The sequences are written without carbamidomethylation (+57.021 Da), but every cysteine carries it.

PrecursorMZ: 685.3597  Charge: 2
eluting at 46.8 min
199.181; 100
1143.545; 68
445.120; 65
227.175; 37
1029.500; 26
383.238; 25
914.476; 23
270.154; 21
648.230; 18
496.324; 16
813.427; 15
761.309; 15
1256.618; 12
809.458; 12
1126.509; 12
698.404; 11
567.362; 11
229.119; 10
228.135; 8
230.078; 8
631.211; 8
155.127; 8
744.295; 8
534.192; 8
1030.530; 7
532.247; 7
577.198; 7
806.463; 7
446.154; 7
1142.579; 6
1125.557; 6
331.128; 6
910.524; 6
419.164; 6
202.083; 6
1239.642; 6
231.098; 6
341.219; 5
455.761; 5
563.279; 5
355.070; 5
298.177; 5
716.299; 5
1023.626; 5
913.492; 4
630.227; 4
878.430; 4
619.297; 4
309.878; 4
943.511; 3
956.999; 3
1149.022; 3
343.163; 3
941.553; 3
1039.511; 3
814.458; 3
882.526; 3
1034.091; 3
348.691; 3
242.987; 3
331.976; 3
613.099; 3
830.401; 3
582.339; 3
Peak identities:
155.127	y1 +K(+8.01)
270.154	y2 +D
383.238	y3 +I
496.324	y4 +I
567.362	y5 +A
698.404	y6 +M
813.427	y7 +D
914.476	y8 +T
1029.500	y9 +D
1143.545	y10 +N
1256.618	y11 +L
227.175	b2 +LL
341.219	b3 +N
1126.509	y10-NH3
199.181	a2
202.083	internal ND-CO
228.135	internal LN
229.119	internal ID
230.078	internal ND
343.163	internal LND
446.154	internal NDTD
Suggested sequence: LLNDTDMAIIDK(+8.01)
Estimated probability: 0.99
Molecular formula: C52[13C]6H100N12[15N]2O21S | Calculated mass: 1368.7050 Da | Intensity explained: 59% | Backbone bonds with an ion: 11 of 11 | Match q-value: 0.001 | Taxon: Escherichia coli | Precursor neutral mass: 1368.705 Da

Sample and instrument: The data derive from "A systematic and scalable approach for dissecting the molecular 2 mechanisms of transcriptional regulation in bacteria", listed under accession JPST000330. This sample is of Escherichia coli origin. Digestion protease: trypsin. Which instrument and fragmentation? LTQ Orbitrap Elite and HCD.